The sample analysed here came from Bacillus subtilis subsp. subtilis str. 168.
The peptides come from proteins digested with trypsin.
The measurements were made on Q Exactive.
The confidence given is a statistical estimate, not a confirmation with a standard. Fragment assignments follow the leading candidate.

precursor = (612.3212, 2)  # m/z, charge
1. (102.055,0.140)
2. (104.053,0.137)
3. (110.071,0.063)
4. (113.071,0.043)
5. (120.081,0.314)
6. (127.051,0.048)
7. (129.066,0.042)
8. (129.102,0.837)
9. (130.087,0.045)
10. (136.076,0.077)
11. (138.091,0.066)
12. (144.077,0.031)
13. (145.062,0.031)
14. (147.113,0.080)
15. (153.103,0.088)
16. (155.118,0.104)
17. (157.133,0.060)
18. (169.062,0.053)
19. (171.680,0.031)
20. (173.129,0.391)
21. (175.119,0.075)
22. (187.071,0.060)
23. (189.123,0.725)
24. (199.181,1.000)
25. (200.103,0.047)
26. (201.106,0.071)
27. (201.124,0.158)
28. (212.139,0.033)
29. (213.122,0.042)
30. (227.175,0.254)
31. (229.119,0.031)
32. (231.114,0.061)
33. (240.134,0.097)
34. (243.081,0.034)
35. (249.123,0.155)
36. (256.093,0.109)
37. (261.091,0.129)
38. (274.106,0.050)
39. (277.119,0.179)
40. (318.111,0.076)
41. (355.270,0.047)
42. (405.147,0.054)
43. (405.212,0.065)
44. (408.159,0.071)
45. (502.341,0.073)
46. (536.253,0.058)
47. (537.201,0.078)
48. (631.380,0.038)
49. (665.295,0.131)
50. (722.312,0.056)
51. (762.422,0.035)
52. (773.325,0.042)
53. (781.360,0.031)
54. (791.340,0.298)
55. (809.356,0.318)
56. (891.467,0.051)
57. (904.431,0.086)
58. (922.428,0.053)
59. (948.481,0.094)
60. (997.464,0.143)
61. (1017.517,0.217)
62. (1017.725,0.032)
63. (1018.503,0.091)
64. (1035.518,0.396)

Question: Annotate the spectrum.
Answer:
- Imm-E, 102.055
- Imm-M, 104.053
- Imm-F, 120.081
- GS-18 internal, 127.051
- GS internal, 145.062
- EG-18 internal, 169.062
- SI-28 internal, 173.129
- EG internal, 187.071
- y2, 189.123
- a2, 199.181
- SI internal, 201.124
- b2, 227.175
- EM-18 internal, 243.081
- FE-28 internal, 249.123
- EGS-18 internal, 256.093
- EM internal, 261.091
- EGS internal, 274.106
- FE internal, 277.119
- MEG internal, 318.111
- b3, 355.270
- MEGS internal, 405.147
- KFE internal, 405.212
- FEM internal, 408.159
- b4, 502.341
- KFEM internal, 536.253
- FEME internal, 537.201
- b5, 631.380
- y7, 722.312
- b6, 762.422
- b7, 891.467
- b8, 948.481
- y9, 997.464
- b9-18, 1017.517
- b9-17, 1018.503
- b9, 1035.518

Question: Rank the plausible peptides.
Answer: LIKFEMEGSIG
ID confidence: near certain
Alternatives: none found